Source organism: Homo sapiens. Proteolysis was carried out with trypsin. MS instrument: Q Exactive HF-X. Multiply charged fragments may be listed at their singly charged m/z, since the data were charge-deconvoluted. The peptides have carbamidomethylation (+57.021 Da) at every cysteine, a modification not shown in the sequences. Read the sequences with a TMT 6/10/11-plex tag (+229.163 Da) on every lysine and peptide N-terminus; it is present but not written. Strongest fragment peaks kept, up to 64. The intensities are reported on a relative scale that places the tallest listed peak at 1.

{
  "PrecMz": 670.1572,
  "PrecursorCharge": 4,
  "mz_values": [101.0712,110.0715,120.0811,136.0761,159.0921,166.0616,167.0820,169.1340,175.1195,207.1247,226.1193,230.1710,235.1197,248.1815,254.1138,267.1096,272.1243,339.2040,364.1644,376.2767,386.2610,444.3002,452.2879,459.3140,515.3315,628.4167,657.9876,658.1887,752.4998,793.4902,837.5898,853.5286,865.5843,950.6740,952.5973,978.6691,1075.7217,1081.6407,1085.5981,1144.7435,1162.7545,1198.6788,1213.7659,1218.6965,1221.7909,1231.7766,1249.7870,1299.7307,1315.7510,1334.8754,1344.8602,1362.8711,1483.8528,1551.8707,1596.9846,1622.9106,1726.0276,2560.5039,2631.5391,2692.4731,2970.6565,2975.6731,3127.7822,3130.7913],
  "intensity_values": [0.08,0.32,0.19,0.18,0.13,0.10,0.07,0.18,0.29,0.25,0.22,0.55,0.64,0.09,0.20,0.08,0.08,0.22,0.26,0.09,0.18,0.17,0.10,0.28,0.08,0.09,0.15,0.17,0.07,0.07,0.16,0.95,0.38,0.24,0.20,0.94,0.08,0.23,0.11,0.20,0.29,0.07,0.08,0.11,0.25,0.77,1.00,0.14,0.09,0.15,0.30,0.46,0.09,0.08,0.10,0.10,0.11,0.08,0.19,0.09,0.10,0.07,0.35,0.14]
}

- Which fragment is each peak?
  175.1195 y(1), 515.3315 y(4), 628.4167 y(5), 853.5286 y(7), 952.5973 y(8), 1081.6407 y(9), 1218.6965 y(10), 1315.7510 y(11), 752.4998 b(5), 865.5843 b(6), 978.6691 b(7), 1075.7217 b(8), 1162.7545 b(9), 1249.7870 b(10), 1362.8711 b(11), 1596.9846 b(13), 1726.0276 b(14), 1144.7435 b(9)-H2O, 1231.7766 b(10)-H2O, 1344.8602 b(11)-H2O, 837.5898 a(6), 950.6740 a(7), 1221.7909 a(10), 1334.8754 a(11), 207.1247 int(PH-CO), 226.1193 int(PQ), 235.1197 int(PH), 254.1138 int(PSS-H2O), 267.1096 int(HE), 272.1243 int(PSS), 339.2040 int(PQI), 364.1644 int(PHE), 452.2879 int(PQIL), 101.0712 immonium Q, 110.0715 immonium H, 230.1710 intact tag

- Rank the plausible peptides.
  - VRPVALIPSSIPHEVPQILINR (0.99)

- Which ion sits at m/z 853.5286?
  mz=853.5286; ion=y(7); description=the last 7 residues (PQILINR), charge 1+

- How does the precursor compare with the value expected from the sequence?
  The error is -0.3 ppm relative to the theoretical m/z of 670.1574.